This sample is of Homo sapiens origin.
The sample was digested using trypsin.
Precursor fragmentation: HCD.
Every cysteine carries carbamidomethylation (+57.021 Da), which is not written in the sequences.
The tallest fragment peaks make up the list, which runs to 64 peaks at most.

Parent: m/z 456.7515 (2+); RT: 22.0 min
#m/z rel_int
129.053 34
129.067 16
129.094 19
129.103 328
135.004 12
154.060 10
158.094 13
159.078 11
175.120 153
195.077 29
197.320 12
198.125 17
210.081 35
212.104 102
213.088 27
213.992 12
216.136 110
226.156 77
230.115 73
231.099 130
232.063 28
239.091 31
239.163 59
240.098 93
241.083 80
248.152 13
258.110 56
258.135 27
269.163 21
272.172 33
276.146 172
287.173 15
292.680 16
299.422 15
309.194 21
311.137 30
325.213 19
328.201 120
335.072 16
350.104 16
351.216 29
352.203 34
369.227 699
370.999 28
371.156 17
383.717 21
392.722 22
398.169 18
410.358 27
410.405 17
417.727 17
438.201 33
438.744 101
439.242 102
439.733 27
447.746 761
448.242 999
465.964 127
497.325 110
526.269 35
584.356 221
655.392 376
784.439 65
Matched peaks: y1 at 175.120, y2 at 272.172, y3 at 369.227, y4 at 497.325, y5 at 584.356, y5^2+ at 292.680, y6 at 655.392, y6^2+ at 328.201, y7 at 784.439, y7^2+ at 392.722, b2 at 258.110, y1-NH3 at 158.094, y3-H2O at 351.216, y3-NH3 at 352.203, y7-H2O^2+ at 383.717, b2-H2O at 240.098, b2-NH3 at 241.083, b3-H2O at 311.137, b4-H2O at 398.169, b5-H2O at 526.269, a2 at 230.115, prec-H2O^2+ at 447.746, prec-NH3^2+ at 448.242, int(AS) at 159.078, int(SK-H2O) at 198.125, int(SK) at 216.136, int(KP) at 226.156, int(ASK-H2O) at 269.163, int(ASK) at 287.173
Best match: QEASKPPR
Chance of being right: 99%
Modified residues: none; Share of listed intensity explained: 72%; Bond coverage: 7 of 7; Source protein: Mitotic interactor and substrate of PLK1 (MISP, Q8IVT2); Protein's organism: Homo sapiens; Measured neutral mass: 911.488 Da